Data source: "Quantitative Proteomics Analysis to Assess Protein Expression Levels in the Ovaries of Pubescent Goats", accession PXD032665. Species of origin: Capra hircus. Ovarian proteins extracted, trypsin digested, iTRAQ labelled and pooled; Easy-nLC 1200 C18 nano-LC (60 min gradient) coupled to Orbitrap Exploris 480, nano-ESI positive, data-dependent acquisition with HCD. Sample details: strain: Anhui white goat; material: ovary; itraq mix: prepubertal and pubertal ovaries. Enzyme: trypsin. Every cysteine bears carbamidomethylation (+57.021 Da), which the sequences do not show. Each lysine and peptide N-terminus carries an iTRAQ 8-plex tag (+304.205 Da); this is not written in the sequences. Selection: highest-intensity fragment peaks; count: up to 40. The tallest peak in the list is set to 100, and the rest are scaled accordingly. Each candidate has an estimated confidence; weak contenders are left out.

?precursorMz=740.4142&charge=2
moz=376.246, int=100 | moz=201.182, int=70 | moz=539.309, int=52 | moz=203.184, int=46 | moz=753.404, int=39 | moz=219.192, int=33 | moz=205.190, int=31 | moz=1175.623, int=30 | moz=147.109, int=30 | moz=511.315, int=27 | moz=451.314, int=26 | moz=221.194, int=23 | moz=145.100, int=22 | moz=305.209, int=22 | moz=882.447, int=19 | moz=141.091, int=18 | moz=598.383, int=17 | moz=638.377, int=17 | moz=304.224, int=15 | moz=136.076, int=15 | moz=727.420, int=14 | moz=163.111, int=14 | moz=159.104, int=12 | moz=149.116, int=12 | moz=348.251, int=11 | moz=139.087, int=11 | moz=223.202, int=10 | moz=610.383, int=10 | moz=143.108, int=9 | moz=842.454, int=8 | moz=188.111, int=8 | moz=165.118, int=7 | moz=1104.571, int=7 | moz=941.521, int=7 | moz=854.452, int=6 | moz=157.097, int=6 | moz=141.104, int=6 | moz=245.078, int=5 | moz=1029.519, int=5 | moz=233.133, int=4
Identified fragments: {"451.314": "y1 +K", "598.383": "y2 +F", "727.420": "y3 +E", "842.454": "y4 +D", "941.521": "y5 +V", "1104.571": "y6 +Y", "376.246": "b1 +A", "539.309": "b2 +Y", "638.377": "b3 +V", "753.404": "b4 +D", "882.447": "b5 +E", "1029.519": "b6 +F", "348.251": "a1", "511.315": "a2", "610.383": "a3", "854.452": "a5", "245.078": "internal-DE", "136.076": "Y immonium", "305.209": "tag ion"}
What it could be:
#1 AYVDEFK: confident
Formula: C55[13C]14H106N14[15N]2O19
Matched intensity: 49%
Bonds covered: 6 of 6
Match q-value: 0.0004